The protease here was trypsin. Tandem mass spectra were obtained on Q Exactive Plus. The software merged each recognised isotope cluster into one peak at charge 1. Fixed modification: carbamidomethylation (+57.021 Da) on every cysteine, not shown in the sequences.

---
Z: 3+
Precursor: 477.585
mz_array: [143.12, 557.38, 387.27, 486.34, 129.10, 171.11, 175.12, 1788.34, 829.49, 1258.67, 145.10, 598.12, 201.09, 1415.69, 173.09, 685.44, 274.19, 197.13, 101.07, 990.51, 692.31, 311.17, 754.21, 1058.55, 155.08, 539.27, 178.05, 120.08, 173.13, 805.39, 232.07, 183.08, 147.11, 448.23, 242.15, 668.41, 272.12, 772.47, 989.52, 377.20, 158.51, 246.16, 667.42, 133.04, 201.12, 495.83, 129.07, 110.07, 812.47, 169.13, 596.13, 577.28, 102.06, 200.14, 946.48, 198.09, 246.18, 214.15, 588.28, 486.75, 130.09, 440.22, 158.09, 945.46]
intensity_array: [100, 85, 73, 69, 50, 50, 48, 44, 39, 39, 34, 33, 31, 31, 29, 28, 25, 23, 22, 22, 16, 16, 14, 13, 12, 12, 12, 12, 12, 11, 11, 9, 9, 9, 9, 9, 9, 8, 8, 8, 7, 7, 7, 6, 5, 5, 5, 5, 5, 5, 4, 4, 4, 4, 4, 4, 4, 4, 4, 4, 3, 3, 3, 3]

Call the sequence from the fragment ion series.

From precursor m/z 477.585 and charge 3+, the neutral mass comes to 1429.733 Da.

y-ion ladder, read starting at the C-terminus, from H2O plus a proton (19.018):
y1 175.12: +156.10 = R
y2 274.19: +99.07 = V
y3 387.27: +113.08 = L/I
y4 486.34: +99.07 = V
y5 557.38: +71.04 = A
y6 685.44: +128.06 = Q
y7 772.47: +87.03 = S
y8 829.49: +57.02 = G
y9 989.52: +160.03 = C(+57.02)
The gap from the last y ion to the whole peptide (MH+) is 441.22, which corresponds to an unassigned stretch

Take a proton (1.007) as the start and read the b series from the N-terminus:
b2 171.11: +170.10 = a gap consistent with A + V, or G + L/I
b3 242.15: +71.04 = A

From b 242.15, y 989.52 and the neutral mass: 200.08 = a gap consistent with A + E

The steps fix <gap 170.10>A<gap 200.08>CGSQAVLVR, where a mass stands for residues that they leave open. Leu and Ile weigh the same, so both are written L.

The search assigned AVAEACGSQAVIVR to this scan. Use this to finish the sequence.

- AV: calculated 170.106, observed 170.10
- EA: calculated 200.080, observed 200.08
Total: 1429.735 Da calculated, 1429.733 Da from the precursor.

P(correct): 99%
Peak assignments:
101.07 → imm Q
102.06 → imm E
133.04 → imm C(cam)
143.12 → a2
158.09 → y1-NH3
171.11 → b2
173.09 → int(AE-CO)
175.12 → y1
183.08 → int(AE-H2O)
201.09 → int(AE)
214.15 → a3
232.07 → int(AC)
242.15 → b3
272.12 → int(AEA)
274.19 → y2
387.27 → y3
486.34 → y4
486.75 → y9-NH3^2
557.38 → y5
668.41 → y6-NH3
685.44 → y6
772.47 → y7
812.47 → y8-NH3
829.49 → y8
989.52 → y9